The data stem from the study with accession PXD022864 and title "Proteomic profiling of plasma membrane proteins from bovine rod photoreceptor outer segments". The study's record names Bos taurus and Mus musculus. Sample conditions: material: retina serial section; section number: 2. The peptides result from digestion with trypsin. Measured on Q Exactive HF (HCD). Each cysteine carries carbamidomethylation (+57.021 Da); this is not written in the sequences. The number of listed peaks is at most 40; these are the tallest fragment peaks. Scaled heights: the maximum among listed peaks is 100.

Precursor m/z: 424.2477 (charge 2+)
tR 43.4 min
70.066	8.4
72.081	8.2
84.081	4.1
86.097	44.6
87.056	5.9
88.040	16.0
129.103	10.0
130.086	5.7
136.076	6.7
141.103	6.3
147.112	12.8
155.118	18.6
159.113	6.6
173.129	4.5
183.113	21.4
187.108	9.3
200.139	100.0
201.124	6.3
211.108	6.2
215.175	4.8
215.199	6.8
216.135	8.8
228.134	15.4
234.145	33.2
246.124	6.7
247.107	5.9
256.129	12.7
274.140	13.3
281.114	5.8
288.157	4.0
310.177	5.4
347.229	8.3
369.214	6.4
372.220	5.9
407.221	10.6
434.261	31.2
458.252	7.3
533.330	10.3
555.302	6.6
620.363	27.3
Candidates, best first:
#1 NLSVSLSK [0.99]
Formula: C36H66N10O13
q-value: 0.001
Protein's organism: Mus musculus
Precursor neutral mass: 846.481 Da
Specificity: one end was not made by the enzyme
Assignments:
immonium V	72.081
immonium K-17	84.081
immonium L/I	86.097
a1	87.056
y1-18	129.103
y1-17	130.086
y1	147.112
internal SV-28	159.113
internal LS-28	173.129
internal LS-18	183.113
internal SV	187.108
a2	200.139
internal LS	201.124
b2-17	211.108
y2-18	216.135
b2	228.134
y2	234.145
internal SVS-18	256.129
internal SVS	274.140
internal SLS	288.157
y3	347.229
y4	434.261
y5	533.330
y6	620.363